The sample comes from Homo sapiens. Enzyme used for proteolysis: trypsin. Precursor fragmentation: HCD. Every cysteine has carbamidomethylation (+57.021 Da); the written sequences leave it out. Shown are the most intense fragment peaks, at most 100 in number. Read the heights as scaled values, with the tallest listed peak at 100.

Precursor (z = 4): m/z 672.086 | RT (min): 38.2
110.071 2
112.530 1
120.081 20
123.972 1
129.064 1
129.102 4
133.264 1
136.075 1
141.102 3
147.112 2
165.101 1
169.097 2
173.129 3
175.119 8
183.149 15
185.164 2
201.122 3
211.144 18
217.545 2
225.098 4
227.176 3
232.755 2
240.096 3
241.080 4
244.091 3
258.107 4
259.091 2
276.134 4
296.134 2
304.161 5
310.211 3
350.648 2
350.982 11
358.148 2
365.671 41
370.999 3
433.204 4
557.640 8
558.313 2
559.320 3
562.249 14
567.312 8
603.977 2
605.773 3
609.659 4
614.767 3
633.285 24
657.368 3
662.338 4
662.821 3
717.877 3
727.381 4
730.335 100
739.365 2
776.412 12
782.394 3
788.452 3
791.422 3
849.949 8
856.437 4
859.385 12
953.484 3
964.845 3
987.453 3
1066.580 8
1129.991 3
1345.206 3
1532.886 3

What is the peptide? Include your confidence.
#1 PLVQEKEEIKEEVFQEPAEEER - 99%

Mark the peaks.
730.335 is y6+; 365.671 is y6++; 633.285 is y5+; 120.081 is immonium F; 211.144 is b2+; 183.149 is a2+; 562.249 is y4+; 859.385 is y7+; 776.412 is b13++; 175.119 is y1+; 1066.580 is b9+; 567.312 is b5+; 849.949 is b14++; 304.161 is y2+; 258.107 is int QE; 433.204 is y3+; 276.134 is int FQ; 609.659 is b15+++; 241.080 is int EE-H2O; 717.877 is b12-H2O++; 141.102 is int PA-CO; 310.211 is b3+; 953.484 is b8+; 240.096 is int QE-H2O; 987.453 is y8+; 169.097 is int PA; 259.091 is int EE